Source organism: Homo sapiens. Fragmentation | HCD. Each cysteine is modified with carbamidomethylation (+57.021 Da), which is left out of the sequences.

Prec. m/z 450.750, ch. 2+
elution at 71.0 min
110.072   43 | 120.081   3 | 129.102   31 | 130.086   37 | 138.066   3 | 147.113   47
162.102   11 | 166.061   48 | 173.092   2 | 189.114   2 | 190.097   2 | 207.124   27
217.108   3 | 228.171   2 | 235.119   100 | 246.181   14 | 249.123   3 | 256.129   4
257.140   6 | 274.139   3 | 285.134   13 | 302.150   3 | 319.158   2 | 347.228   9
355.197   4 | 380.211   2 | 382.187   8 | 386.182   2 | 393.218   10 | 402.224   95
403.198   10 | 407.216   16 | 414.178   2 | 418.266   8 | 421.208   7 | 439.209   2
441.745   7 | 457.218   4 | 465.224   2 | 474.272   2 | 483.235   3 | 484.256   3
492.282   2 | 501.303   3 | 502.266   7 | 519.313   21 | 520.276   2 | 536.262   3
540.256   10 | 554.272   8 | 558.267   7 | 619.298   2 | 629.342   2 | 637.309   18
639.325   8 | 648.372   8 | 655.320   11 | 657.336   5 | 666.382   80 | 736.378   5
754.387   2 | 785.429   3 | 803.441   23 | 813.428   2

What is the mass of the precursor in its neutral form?
899.485 Da = 2 × (m/z − 1.00728).

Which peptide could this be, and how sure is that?
- PHFTATVK (firm)

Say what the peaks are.
235.119 -> b2 | 402.224 -> y7^2 | 666.382 -> y6 | 147.113 -> y1 | 110.072 -> imm H | 130.086 -> y1-NH3 | 129.102 -> y1-H2O | 207.124 -> a2 | 803.441 -> y7 | 519.313 -> y5 | 637.309 -> b6-H2O | 246.181 -> y2 | 285.134 -> HF internal | 655.320 -> b6 | 393.218 -> y7-H2O^2 | 347.228 -> y3 | 648.372 -> y6-H2O | 382.187 -> b3 | 554.272 -> b5 | 418.266 -> y4 | 421.208 -> FTAT internal | 441.745 -> p-H2O^2 | 257.140 -> HF-CO internal | 736.378 -> b7-H2O | 457.218 -> HFTA internal | 256.129 -> TAT-H2O internal | 249.123 -> FT internal | 483.235 -> b4 | 536.262 -> b5-H2O | 217.108 -> b2-H2O | 120.081 -> imm F | 274.139 -> TAT internal | 785.429 -> y7-H2O | 501.303 -> y5-H2O | 319.158 -> b6-H2O^2 | 386.182 -> HFT internal | 228.171 -> y2-H2O | 465.224 -> b4-H2O | 754.387 -> b7 | 173.092 -> TA internal

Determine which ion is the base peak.
mz=235.119; ion=b2; description=the first 2 residues (PH), charge 1+